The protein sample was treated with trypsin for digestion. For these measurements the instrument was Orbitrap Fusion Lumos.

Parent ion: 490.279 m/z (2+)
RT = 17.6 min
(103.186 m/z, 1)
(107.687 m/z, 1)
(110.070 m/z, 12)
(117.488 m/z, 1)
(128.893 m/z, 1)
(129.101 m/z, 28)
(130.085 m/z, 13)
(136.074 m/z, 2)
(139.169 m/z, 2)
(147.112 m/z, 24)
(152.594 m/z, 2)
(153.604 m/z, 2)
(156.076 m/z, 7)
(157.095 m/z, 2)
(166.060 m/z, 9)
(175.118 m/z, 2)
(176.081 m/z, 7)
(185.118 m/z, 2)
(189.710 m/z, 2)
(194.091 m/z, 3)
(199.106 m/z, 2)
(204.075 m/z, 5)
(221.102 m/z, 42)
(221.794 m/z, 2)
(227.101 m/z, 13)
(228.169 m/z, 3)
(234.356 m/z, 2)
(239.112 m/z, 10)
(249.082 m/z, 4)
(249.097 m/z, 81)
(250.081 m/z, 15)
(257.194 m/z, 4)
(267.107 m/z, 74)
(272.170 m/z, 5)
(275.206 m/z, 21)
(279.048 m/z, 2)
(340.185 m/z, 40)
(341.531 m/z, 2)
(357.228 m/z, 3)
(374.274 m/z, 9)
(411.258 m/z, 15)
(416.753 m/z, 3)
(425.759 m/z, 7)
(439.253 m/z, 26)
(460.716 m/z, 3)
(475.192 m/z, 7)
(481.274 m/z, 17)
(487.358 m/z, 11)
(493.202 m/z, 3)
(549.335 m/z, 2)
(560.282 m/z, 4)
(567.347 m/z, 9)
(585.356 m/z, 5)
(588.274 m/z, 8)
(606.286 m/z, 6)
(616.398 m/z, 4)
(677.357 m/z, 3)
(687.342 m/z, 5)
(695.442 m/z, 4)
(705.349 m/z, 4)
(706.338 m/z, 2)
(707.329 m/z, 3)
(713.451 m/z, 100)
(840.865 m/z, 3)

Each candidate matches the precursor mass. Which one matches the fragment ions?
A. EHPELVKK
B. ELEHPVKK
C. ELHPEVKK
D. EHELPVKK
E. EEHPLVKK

Choose A, EHPELVKK. Matches among the b and y ions: 12 for A, 6 for B, 6 for C, 9 for D and 8 for E.

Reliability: 99%
Ion assignments:
713.45 → y6
249.10 → b2-H2O
267.11 → b2
340.19 → internal PEL
129.10 → y1-H2O
439.25 → internal PELV
147.11 → y1
275.21 → y2
481.27 → parent-H2O++
227.10 → internal PE
130.09 → y1-NH3
110.07 → Imm-H
487.36 → y4
239.11 → a2
567.35 → internal PELVK
374.27 → y3
588.27 → b5-H2O
475.19 → b4-H2O
425.76 → y7++
606.29 → b5
687.34 → b6-H2O
616.40 → y5
705.35 → b6
257.19 → y2-H2O
695.44 → y6-H2O
493.20 → b4
357.23 → y6++
416.75 → y7-H2O++
228.17 → internal VK
677.36 → a6
199.11 → internal PE-CO